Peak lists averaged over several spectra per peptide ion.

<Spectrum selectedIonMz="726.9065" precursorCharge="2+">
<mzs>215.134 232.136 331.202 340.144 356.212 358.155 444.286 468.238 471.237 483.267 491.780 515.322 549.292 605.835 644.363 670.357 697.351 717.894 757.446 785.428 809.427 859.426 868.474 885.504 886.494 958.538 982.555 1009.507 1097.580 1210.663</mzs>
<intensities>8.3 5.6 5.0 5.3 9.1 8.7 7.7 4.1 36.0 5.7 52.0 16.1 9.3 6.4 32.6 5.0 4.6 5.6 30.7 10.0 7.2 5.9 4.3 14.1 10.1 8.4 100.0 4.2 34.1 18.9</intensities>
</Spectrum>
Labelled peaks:
- y2 +GR, 232.136
- y3 +V, 331.202
- y4 +L, 444.286
- y5 +A, 515.322
- y6 +E, 644.363
- y7 +L, 757.446
- y8 +Q, 885.504
- y9 +P, 982.555
- y9^2+, 491.780
- y10 +D, 1097.580
- y10^2+, 549.292
- y11 +L, 1210.663
- y11^2+, 605.835
- y12^2+ +E, 670.357
- b3 +IEL, 356.212
- b4 +D, 471.237
- b7 +PQL, 809.427
- b9 +EA, 1009.507
- y8-NH3, 868.474
- y9-NH3^2+, 483.267
- a2, 215.134
- p-H2O^2+, 717.894
- int. ELD-H2O, 340.144
- int. ELD, 358.155
- int. PQLE, 468.238
- y8 M+1, 886.494
Sequences that fit:
  IELDPQLEALVGR, probability 99%
Modifications: none; Intensity explained: 94%; Backbone bonds with an ion: 11 of 12; Source protein: Casein kinase II subunit alpha (ACK2, P28523); Residues: 258-270

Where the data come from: The analysed material came from Zea mays. The method of fragmentation was CID.